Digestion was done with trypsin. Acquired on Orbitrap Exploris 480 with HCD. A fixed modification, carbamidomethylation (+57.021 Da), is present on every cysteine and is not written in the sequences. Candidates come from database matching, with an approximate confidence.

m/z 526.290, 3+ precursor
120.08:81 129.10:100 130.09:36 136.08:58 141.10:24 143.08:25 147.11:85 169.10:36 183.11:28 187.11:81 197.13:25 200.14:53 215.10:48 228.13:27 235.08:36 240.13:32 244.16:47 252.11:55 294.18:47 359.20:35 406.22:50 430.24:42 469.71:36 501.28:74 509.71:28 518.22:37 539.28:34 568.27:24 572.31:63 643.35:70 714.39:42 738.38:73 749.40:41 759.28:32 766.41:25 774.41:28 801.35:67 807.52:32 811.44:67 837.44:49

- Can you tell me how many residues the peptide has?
  The peptide has 17 residues.

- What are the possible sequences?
  1. QVPVAAEAPAAAAAPSR 0.90

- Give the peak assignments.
  200.14  a2
228.13  b2
240.13  internal APA
359.20  y3
406.22  y9++
430.24  y4
501.28  y5
539.28  internal PVAAEA
572.31  y6
643.35  y7
714.39  y8
766.41  b8
811.44  y9

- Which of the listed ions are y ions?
  y3, y4, y5, y6, y7, y8 and y9.

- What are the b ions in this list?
  b2 and b8.

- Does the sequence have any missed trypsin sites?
  Count: 0.